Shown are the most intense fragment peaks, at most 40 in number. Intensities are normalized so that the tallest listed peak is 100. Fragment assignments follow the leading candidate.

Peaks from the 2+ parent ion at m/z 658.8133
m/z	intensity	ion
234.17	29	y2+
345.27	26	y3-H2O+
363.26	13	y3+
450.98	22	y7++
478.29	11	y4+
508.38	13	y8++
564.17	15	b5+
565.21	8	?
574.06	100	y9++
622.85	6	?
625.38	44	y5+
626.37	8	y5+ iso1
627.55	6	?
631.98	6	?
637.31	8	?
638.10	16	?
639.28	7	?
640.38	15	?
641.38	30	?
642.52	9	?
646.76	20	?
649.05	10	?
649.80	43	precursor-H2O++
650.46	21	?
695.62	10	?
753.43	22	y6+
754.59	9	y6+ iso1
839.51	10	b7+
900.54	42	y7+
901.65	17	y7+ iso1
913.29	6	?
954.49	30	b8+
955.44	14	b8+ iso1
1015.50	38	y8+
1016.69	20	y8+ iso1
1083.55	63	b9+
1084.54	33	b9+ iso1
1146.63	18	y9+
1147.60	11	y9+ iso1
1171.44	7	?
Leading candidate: GLMDFKFDESK - very high, 99%
Calculated mass: 1315.6118 Da | Mass error: +0.2 ppm | Intensity explained: 78% | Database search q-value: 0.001 | Residues the ladder does not order: G1-L2, S10-K11

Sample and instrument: Recorded for this sample: organism: Lentimonas sp; material: cells; extract: soluble proteins, in-gel tryptic digest. Proteolysis was carried out with trypsin. Acquired on LTQ Orbitrap with CID. Fragment tolerance: 0.5 m/z.